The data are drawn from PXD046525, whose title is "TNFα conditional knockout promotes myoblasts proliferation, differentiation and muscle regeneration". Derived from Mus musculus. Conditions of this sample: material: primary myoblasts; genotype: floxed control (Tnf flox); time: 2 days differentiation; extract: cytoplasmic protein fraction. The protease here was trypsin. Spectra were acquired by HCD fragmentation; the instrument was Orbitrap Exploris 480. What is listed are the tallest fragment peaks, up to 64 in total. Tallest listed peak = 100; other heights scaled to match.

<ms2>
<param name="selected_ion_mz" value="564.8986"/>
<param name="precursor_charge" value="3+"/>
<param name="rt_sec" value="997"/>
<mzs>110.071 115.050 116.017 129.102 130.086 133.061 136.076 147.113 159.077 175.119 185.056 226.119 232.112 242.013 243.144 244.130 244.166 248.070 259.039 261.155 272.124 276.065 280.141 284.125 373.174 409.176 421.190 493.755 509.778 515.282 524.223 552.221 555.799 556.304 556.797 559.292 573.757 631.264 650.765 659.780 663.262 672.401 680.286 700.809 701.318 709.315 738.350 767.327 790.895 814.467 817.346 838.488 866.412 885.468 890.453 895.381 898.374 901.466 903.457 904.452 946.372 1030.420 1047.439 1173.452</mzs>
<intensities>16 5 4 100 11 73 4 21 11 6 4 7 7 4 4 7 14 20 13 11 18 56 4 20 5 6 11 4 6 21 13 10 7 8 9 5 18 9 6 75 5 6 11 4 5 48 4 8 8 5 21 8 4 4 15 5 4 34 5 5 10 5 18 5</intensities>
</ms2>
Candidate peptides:
- DC[Carbamidomethyl]VGDVTEHQMC[Carbamidomethyl]NK (confidence 0.99)
Elemental formula: C65H105N21O26S3 | Calculated mass: 1691.6702 Da | Precursor error: +2.2 ppm | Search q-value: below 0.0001 | Protein: Thrombospondin-2 (Thbs2, Q03350) | Organism: Mus musculus | Measured neutral mass: 1691.674 Da
Ions assigned:
immonium H 110.07
y1-H2O 129.10
y1-NH3 130.09
y1 147.11
y2-H2O 243.14
y2-NH3 244.13
a2 248.07
y2 261.16
int. VGD 272.12
b2 276.07
int. GDVT 373.17
y6++ 409.18
y3 421.19
y8++ 524.22
y4 552.22
y9++ 573.76
y10++ 631.26
y11-H2O++ 650.77
y11++ 659.78
y5-NH3 663.26
y5 680.29
y12-NH3++ 700.81
y12++ 709.32
y6 817.35
y8-NH3 1030.42
y8 1047.44